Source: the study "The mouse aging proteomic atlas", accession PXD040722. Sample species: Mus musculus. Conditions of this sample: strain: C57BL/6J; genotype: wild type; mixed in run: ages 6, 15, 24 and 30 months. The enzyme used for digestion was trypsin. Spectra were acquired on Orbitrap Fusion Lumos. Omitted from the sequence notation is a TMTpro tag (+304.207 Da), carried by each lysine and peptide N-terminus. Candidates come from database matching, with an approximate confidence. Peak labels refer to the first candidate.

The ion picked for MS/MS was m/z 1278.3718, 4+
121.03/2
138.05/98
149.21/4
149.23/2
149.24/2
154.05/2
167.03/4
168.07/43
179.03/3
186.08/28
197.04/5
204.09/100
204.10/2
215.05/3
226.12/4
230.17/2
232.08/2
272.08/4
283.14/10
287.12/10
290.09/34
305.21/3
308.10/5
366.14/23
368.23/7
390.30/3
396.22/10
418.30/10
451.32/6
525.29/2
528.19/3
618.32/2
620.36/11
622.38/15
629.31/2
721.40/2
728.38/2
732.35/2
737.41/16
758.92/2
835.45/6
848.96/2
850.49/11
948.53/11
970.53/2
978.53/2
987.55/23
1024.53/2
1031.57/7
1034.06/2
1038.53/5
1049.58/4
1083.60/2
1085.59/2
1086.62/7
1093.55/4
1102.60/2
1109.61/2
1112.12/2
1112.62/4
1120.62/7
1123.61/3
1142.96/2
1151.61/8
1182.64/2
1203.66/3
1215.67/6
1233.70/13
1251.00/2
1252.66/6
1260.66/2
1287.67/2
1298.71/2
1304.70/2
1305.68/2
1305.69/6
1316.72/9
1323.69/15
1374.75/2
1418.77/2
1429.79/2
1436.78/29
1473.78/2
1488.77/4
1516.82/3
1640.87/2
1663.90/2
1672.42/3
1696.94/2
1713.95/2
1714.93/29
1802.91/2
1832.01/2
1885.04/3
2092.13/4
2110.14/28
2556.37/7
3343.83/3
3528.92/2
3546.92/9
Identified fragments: nothing assigned
Rank 1: no confident match
Neutral mass: 5109.458 Da